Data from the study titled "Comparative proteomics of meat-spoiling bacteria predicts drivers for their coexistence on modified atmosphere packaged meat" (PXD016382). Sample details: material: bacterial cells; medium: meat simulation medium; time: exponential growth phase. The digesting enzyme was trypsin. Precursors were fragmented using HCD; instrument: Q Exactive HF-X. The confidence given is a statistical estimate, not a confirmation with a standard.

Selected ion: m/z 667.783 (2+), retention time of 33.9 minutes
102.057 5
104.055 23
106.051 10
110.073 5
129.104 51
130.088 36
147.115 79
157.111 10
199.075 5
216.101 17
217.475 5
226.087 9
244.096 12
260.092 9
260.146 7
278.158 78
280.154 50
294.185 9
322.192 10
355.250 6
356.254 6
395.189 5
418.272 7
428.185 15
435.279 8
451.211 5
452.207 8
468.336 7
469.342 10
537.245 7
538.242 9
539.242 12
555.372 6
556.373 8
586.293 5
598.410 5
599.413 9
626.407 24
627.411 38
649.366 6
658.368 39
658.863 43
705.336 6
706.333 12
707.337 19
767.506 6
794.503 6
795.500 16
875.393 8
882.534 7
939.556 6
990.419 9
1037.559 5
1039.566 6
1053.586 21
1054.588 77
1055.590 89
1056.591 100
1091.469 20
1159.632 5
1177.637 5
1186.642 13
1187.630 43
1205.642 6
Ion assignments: 102.06 = immonium E, 129.10 = y1-H2O, 130.09 = y1-NH3, 147.12 = y1, 216.10 = a2, 226.09 = b2-H2O, 244.10 = b2, 294.19 = y2, 586.29 = y4, 875.39 = y7, 990.42 = y8, 1091.47 = y9
Candidate sequences: {"NETDSSDYEFK": "99%"}
Chemical formula: C56H79N13O25
Calculated monoisotopic mass: 1333.5310 Da
Bonds covered: 6 of 10
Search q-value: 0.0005
Neutral mass: 1333.551 Da
Order not shown by the fragments: N1-E2, S5-D7, Y8-E9